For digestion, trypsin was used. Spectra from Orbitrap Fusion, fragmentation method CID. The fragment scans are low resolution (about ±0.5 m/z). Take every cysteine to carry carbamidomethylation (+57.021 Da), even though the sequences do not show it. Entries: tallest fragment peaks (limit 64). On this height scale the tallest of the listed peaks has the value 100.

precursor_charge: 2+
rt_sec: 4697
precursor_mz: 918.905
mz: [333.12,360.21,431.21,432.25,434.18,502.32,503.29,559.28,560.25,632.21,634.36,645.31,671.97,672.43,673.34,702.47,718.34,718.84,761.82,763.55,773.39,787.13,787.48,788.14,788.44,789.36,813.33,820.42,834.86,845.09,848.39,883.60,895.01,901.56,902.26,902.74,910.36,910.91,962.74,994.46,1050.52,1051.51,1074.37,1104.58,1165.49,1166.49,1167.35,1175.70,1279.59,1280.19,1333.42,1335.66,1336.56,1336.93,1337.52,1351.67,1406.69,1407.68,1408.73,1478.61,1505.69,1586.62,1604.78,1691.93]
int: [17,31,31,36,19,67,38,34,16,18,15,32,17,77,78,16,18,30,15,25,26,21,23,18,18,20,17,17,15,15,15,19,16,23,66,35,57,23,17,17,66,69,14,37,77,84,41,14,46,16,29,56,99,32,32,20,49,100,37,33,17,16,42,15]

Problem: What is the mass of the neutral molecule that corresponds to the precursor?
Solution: 1835.795 Da, the result of (m/z minus 1.00728) times 2.

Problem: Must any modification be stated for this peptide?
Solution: No, there is none to report.

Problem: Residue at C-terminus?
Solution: K, lysine.

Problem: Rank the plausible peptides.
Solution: DPFAAGLDGDDEEATVSK (99%)

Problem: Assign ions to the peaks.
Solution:
333.12	y3
360.21	b3
431.21	b4
434.18	y4
502.32	b5
559.28	b6
560.25	b6 isotope
634.36	y6
672.43	b7
763.55	y7
787.48	b8
1050.52	y10
1074.37	b11
1165.49	y11
1335.66	y13
1406.69	y14